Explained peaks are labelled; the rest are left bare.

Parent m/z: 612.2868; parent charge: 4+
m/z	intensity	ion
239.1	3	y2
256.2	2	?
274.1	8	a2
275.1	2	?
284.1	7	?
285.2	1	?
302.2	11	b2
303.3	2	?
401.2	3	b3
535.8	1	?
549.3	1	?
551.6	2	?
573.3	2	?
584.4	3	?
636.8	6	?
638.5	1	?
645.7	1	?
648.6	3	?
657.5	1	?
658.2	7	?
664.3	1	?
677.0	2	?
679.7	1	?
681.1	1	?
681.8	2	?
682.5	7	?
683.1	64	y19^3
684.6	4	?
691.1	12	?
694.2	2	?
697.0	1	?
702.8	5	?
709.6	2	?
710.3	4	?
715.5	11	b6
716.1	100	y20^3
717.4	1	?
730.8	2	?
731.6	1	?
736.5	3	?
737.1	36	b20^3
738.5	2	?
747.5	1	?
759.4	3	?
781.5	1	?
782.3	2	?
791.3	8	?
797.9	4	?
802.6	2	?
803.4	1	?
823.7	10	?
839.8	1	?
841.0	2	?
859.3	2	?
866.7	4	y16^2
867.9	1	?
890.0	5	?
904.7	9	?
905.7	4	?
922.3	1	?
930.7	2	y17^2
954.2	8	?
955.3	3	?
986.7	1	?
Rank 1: DWVGEQGAGHYVKMVHNGIEYG
Est. probability: 0.90
Could also be: none found
Chemical formula: C109H156N30O33S | Precursor mass error: +0.4 ppm | Intensity explained: 59% | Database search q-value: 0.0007 | Protein: 6-phosphogluconate dehydrogenase, decarboxylating (SPBC660.16, P78812) | Residues: 175-196 | Measured neutral mass: 2445.118 Da | Residues whose order the peaks leave open: D1-W2, G4-E5, G7-E20, Y21-G22

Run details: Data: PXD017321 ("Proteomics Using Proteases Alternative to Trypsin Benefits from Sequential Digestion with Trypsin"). This sample is of Schizosaccharomyces pombe OY26 origin. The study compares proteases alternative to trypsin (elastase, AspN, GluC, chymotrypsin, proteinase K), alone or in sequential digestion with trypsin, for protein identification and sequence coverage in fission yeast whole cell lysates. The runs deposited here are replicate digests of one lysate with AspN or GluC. Sample conditions: strain: oy26; material: whole cell lysate; extract: in-gel digest with AspN. The protein sample was treated with Asp-N for digestion. The instrument in this experiment was LTQ Orbitrap Elite; ions were fragmented by CID. Fragment tolerance: 0.5 m/z.